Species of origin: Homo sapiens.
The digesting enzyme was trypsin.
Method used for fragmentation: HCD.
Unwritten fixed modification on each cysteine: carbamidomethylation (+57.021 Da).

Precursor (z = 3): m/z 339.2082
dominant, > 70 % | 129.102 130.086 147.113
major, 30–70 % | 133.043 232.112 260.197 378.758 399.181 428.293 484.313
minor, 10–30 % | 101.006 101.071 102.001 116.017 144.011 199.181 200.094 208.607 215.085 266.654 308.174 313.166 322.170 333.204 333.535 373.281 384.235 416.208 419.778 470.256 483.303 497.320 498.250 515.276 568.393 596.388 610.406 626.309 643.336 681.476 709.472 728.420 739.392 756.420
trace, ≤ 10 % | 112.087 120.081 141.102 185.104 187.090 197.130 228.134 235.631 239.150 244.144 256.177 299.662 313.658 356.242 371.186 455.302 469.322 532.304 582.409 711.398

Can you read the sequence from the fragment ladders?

The neutral mass is 1014.603 Da for the 3+ precursor at m/z 339.2082.

We read the y series from the C-terminus, starting from water plus a proton (19.018):
y1 147.113: +128.095 = K
y2 260.197: +113.084 = L/I
y3 373.281: +113.084 = L/I
Last y -> MH+ (whole peptide): 642.33 = a gap of unknown composition

Reading from the N-terminal end, the b series starts at a proton (1.007):
b ion 416.208: +415.201 = a gap of unknown composition
b ion 515.276: +99.068 = V
b ion 643.336: +128.060 = Q
b ion 756.420: +113.084 = L/I
Beyond the last b ion, up to the whole peptide (MH+, less water): 241.18 = a gap consistent with K + L/I

Sequence with mass gaps: <gap 415.201>VQLLK. Each L may be isoleucine.

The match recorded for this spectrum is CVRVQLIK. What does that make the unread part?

Gap 415.201 -> C(cam)VR (415.200)
Its calculated mass is 1014.601 Da, and the precursor gives 1014.603.

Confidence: 0.99
Ions assigned: 147.113 y1 +K | 260.197 y2 +I | 373.281 y3 +L | 378.758 y6 2+ +RVQ | 428.293 y7 2+ +V | 416.208 b3 +CVR | 208.607 b3 2+ | 515.276 b4 +V | 643.336 b5 +Q | 322.170 b5 2+ | 756.420 b6 +L | 129.102 y1-H2O | 130.086 y1-NH3 | 484.313 y4-NH3 | 419.778 y7-NH3 2+ | 399.181 b3-NH3 | 200.094 b3-NH3 2+ | 498.250 b4-NH3 | 626.309 b5-NH3 | 313.166 b5-H2O 2+ | 313.658 b5-NH3 2+ | 739.392 b6-NH3 | 133.043 a1 | 232.112 a2 | 728.420 a6 | 333.204 parent-H2O 3+ | 333.535 parent-NH3 3+ | 228.134 int(VQ) | 256.177 int(VR) | 384.235 int(RVQ) | 483.303 int(VRVQ) | 497.320 int(RVQL) | 101.071 imm(Q) | 112.087 imm(R-NH3)